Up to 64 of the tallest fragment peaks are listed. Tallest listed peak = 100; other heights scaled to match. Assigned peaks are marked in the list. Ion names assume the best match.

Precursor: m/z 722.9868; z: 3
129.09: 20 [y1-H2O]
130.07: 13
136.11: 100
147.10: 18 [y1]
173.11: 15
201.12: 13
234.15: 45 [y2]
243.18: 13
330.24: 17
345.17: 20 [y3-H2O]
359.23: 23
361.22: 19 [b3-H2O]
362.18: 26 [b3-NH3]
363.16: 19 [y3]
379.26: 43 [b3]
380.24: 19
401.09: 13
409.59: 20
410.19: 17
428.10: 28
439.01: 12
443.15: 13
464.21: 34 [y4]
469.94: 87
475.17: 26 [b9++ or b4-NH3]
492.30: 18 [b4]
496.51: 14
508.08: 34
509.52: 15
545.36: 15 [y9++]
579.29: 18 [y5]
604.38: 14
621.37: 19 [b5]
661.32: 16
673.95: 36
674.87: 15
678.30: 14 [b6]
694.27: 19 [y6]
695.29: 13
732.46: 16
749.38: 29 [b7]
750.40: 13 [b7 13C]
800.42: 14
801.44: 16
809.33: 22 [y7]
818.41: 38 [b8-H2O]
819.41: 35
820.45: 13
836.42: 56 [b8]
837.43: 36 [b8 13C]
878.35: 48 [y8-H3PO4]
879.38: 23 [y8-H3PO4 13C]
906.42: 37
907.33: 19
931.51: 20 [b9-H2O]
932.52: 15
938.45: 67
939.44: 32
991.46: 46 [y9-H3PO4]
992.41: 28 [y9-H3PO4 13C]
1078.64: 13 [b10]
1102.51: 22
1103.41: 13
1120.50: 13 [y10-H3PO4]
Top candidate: QLHIEGASLELS(ph)DDDTESK [confident, 99%]
Modifications: phosphorylation on S12; Molecular formula: C86H140N23O40P; Calculated mass: 2165.9366 Da; Precursor mass error: +0.9 ppm; Species: Mus musculus

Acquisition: The sample was obtained from Mus musculus. The instrument was Orbitrap Fusion Lumos. Fragment tolerance: 0.5 m/z.